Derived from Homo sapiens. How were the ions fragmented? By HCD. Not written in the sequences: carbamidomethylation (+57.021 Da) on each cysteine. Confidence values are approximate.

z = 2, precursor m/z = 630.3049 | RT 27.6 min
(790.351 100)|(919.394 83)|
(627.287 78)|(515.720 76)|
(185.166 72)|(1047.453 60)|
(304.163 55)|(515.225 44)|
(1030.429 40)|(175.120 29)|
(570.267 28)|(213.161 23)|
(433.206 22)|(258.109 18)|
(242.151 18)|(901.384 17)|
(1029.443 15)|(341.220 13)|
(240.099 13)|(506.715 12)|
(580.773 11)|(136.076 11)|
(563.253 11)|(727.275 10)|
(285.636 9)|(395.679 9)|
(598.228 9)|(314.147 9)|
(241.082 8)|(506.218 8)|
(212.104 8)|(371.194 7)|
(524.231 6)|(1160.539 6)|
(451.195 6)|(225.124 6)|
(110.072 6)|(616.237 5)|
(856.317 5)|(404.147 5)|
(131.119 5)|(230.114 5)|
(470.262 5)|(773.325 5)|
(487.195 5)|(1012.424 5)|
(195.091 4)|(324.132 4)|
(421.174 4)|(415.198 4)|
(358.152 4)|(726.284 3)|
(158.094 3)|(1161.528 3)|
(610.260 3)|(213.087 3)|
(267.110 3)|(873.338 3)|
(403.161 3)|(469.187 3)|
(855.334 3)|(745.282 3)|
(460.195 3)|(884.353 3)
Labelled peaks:
175.120,y1
304.163,y2
433.206,y3
570.267,y4
627.287,y5
314.147,y5++
790.351,y6
395.679,y6++
919.394,y7
1047.453,y8
524.231,y8++
1160.539,y9
580.773,y9++
213.161,b2
341.220,b3
470.262,b4
158.094,y1-NH3
415.198,y3-H2O
610.260,y5-NH3
773.325,y6-NH3
901.384,y7-H2O
451.195,y7-H2O++
1029.443,y8-H2O
1030.429,y8-NH3
515.225,y8-H2O++
515.720,y8-NH3++
185.166,a2
230.114,internal-QE-CO
240.099,internal-QE-H2O
242.151,internal-LQ
258.109,internal-QE
267.110,internal-HE
324.132,internal-GHE
358.152,internal-YGH
371.194,internal-LQE
403.161,internal-QEY-H2O
421.174,internal-QEY
487.195,internal-EYGH
110.072,immonium H
136.076,immonium Y
Putative peptide: VLQEYGHEER
Reliability: 99%
Bond coverage: 9 of 9; Protein match: E3 ubiquitin-protein ligase TRIM32 (TRIM32, Q13049); Location: 184-193; Organism: Homo sapiens; Observed mass: 1258.595 Da